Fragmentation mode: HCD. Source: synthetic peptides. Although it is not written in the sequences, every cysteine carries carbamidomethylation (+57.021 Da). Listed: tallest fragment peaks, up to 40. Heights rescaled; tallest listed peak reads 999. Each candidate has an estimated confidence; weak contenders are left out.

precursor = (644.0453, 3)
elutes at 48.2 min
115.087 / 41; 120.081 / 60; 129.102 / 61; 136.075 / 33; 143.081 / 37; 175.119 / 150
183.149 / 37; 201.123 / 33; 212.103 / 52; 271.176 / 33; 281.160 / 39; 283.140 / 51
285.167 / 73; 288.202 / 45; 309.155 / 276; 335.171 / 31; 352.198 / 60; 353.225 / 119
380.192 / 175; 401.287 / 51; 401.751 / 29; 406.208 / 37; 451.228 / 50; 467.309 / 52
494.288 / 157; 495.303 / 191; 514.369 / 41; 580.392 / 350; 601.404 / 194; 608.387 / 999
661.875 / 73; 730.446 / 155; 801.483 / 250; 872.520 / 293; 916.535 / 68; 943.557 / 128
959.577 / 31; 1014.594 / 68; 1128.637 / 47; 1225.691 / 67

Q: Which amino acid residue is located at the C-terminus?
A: Arginine [R].

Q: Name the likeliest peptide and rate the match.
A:
1. RQPLLPPNAAAAESLLLR | firm, 99%

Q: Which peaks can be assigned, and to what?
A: {"b5": 608.39, "a5": 580.39, "y8": 872.52, "int(PPN)": 309.16, "y7": 801.48, "y5": 601.40, "b4": 495.30, "int(PPNA)": 380.19, "b9^2": 494.29, "y6": 730.45, "y1": 175.12, "y9": 943.56, "b6^2": 353.23, "y13^2": 661.88, "b2": 285.17, "y10": 1014.59, "b8": 916.54, "y12": 1225.69, "int(PN)": 212.10, "a4": 467.31, "y3": 401.29, "int(PNA)": 283.14, "int(PPNAA)": 451.23, "y11": 1128.64, "y2": 288.20, "int(AA-CO)": 115.09, "y4": 514.37, "int(AA)": 143.08, "int(SL)": 201.12, "y2-NH3": 271.18, "b7^2": 401.75}

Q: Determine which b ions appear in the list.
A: b2, b4, b5, b6, b7, b8 and b9.

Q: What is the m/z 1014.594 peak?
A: m/z: 1014.594 | Ion: y10 | Description: the last 10 residues (AAAAESLLLR), charge 1+

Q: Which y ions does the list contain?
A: y1, y2, y3, y4, y5, y6, y7, y8, y9, y10, y11, y12 and y13.